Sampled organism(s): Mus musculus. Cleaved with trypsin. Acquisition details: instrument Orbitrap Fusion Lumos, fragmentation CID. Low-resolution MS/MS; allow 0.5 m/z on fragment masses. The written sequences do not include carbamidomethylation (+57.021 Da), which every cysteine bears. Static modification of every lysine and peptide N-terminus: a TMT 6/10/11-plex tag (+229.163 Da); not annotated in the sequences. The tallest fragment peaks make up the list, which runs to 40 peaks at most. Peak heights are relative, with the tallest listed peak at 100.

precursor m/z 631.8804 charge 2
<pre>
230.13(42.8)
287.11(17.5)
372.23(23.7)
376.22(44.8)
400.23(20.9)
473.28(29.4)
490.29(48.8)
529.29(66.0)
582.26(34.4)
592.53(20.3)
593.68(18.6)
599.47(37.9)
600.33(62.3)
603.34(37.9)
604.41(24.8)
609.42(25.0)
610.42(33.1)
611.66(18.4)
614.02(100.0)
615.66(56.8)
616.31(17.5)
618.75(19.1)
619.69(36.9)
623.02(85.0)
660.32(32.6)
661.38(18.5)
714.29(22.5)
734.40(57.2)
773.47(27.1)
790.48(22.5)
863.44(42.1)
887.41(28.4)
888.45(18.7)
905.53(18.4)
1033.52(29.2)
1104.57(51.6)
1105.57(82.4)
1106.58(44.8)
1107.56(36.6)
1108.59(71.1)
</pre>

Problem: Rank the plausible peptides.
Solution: GIEMLNK - 99%

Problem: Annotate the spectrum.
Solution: b1 (287.11); a2 (372.23); y1 (376.22); b2 (400.23); y2-NH3 (473.28); y2 (490.29); b3 (529.29); y3 (603.34); p-H2O²⁺ (623.02); b4 (660.32); b4 M+1 (661.38); y4 (734.40); b5 (773.47); y5 (863.44); b6 (887.41); b6 M+1 (888.45)

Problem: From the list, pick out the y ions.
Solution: y1, y2, y3, y4 and y5.

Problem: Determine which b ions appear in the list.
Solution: b1, b2, b3, b4, b5 and b6.

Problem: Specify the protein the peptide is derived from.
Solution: Inter-alpha-trypsin inhibitor heavy chain H3 (Itih3, Q61704), residues 369 to 375.